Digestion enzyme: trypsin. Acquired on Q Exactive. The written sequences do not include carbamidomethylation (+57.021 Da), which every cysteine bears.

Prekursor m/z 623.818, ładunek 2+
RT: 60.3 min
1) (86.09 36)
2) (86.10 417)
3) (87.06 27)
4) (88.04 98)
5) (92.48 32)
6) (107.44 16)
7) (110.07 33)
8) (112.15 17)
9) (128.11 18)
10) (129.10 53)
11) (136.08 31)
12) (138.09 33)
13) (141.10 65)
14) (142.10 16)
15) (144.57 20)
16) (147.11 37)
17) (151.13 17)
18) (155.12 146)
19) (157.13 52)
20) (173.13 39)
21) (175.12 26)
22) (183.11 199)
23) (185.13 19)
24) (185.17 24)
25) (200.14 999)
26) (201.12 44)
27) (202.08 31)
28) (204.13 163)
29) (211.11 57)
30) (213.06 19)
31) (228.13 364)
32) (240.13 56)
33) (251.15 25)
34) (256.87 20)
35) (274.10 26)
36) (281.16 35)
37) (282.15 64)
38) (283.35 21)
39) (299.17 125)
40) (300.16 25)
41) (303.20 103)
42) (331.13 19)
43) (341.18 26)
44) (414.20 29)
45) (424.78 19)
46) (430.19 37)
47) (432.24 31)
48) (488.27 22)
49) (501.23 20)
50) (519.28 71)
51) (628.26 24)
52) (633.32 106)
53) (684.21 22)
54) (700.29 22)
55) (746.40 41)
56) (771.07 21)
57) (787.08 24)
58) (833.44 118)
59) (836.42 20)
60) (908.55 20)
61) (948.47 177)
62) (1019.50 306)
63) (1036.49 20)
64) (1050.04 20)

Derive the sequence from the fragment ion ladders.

With m/z 623.818 and charge 2+, the precursor has a neutral mass of 1245.621 Da.

y series, read from the C-terminus, beginning at water plus a proton (19.018):
y1 147.11: +128.09 = K
y2 204.13: +57.02 = G
y3 303.20: +99.07 = V
y4 432.24: +129.04 = E
y5 519.28: +87.04 = S
y6 633.32: +114.04 = N
y7 746.40: +113.08 = L/I
y8 833.44: +87.04 = S
y9 948.47: +115.03 = D
y10 1019.50: +71.03 = A
The gap from the last y ion to the whole peptide (MH+) is 227.13, which corresponds to a gap (could be A + R, or L/I + N, or Q + V, in either order)

Series: b; read from: N-terminus; start: a proton (1.007):
b2 228.13: +227.12 = a gap (could be A + R, or L/I + N, or Q + V, in either order)
b3 299.17: +71.04 = A
b4 414.20: +115.03 = D
b5 501.23: +87.03 = S

Partial sequence: [gap 227.12]ADSLNSEVGK. L = Leu or Ile.

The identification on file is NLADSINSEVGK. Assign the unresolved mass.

- NL: calculated 227.127, observed 227.12
Its calculated mass is 1245.620 Da, and the precursor gives 1245.621.

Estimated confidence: 0.99
Ion assignments: 86.10 -> imm L/I, 87.06 -> a1, 88.04 -> imm D, 129.10 -> y1-H2O, 147.11 -> y1, 157.13 -> LA-CO internal, 173.13 -> SI-CO internal, 183.11 -> SI-H2O internal, 185.13 -> LA internal, 200.14 -> a2, 201.12 -> SI internal, 202.08 -> NS internal, 204.13 -> y2, 211.11 -> b2-NH3, 228.13 -> b2, 274.10 -> ADS internal, 281.16 -> b3-H2O, 282.15 -> b3-NH3, 299.17 -> b3, 300.16 -> LAD internal, 303.20 -> y3, 331.13 -> NSE internal, 414.20 -> b4, 430.19 -> DSIN internal, 432.24 -> y4, 501.23 -> b5, 519.28 -> y5, 633.32 -> y6, 746.40 -> y7, 833.44 -> y8, 948.47 -> y9, 1019.50 -> y10